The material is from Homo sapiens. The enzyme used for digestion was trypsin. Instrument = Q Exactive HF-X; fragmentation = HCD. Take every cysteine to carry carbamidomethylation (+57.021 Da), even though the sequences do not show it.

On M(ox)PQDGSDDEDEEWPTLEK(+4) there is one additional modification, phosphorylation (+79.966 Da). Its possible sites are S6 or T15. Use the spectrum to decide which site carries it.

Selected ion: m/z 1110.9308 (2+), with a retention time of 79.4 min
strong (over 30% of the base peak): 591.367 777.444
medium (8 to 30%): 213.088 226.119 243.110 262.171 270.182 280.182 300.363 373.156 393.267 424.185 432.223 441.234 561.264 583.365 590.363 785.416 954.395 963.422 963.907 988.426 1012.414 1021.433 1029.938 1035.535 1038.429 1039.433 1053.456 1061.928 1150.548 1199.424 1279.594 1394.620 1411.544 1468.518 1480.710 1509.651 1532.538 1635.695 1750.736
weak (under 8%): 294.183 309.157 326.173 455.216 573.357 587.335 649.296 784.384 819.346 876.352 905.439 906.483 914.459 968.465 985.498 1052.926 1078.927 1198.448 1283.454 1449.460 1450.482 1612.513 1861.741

There is a fit between y5 at 591.367, y6 at 777.444 and y9 at 1150.548 and S6, and none between y5 at 591.367, y6 at 777.444 and y9 at 1150.548 and T15. site: S6 | peptide: M(ox)PQDGS(ph)DDEDEEWPTLEK(+4).

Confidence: 99%
Ion assignments:
mz,ion
280.182,y2
393.267,y3
591.367,y5
777.444,y6
906.483,y7
1035.535,y8
1150.548,y9
1279.594,y10
1394.620,y11
1509.651,y12
373.156,b3
262.171,y2-H2O
573.357,y5-H2O
1635.695,y14-H3PO4
1750.736,y15-H3PO4
988.426,y17-H3PO4++
309.157,b3-CH4SO
424.185,b4-CH4SO
1532.538,b13-H3PO4
1061.928,parent-H3PO4++
1078.927,parent-CH4SO++
226.119,int PQ
441.234,int PTLE